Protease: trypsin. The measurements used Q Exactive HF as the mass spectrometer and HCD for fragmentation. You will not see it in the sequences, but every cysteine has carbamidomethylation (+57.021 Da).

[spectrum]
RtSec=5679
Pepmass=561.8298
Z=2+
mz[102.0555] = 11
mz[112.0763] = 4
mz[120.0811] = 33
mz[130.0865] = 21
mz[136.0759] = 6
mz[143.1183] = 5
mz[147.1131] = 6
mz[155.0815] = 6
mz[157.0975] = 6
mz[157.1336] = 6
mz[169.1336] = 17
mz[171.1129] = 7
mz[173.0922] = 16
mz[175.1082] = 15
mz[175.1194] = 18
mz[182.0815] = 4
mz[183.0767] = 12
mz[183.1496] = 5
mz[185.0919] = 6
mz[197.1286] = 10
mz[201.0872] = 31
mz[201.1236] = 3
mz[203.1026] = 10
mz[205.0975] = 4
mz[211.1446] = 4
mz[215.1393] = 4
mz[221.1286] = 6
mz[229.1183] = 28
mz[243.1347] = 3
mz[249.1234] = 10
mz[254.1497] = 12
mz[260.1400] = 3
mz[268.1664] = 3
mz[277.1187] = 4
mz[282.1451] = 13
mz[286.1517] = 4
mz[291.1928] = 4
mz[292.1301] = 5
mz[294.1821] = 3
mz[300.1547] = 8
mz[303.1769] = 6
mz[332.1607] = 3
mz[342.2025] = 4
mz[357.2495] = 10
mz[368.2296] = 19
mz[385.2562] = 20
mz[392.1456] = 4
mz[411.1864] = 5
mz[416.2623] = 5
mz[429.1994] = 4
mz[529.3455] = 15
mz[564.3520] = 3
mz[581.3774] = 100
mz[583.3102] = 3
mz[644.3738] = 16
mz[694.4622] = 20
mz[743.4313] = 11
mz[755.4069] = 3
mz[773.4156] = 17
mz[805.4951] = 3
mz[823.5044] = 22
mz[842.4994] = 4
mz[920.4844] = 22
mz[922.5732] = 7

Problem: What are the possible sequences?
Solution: EAVELPVPIR [0.99]

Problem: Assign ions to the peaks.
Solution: y5 at 581.3774, b2 at 201.0872, internal VE at 229.1183, y7 at 823.5044, y6 at 694.4622, y3 at 385.2562, y3-NH3 at 368.2296, y1 at 175.1194, internal PV-CO at 169.1336, a2 at 173.0922, b3-H2O at 282.1451, b2-H2O at 183.0767, a1 at 102.0555, internal PV at 197.1286, b3 at 300.1547, y8 at 922.5732, internal AV at 171.1129, b4-H2O at 411.1864, internal LP-CO at 183.1496, internal AV-CO at 143.1183, internal LP at 211.1446, y5++ at 291.1928, b4 at 429.1994, internal EL-CO at 215.1393, internal VEL at 342.2025, internal VE-CO at 201.1236, internal EL at 243.1347, y5-NH3 at 564.3520, internal PVP at 294.1821, y7-H2O at 805.4951

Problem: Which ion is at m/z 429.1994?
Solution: Identity of m/z 429.1994: b4 - the first 4 residues (EAVE), charge 1+.

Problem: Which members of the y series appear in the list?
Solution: y1, y3, y5, y6, y7 and y8.

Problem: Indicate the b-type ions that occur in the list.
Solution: b2, b3 and b4.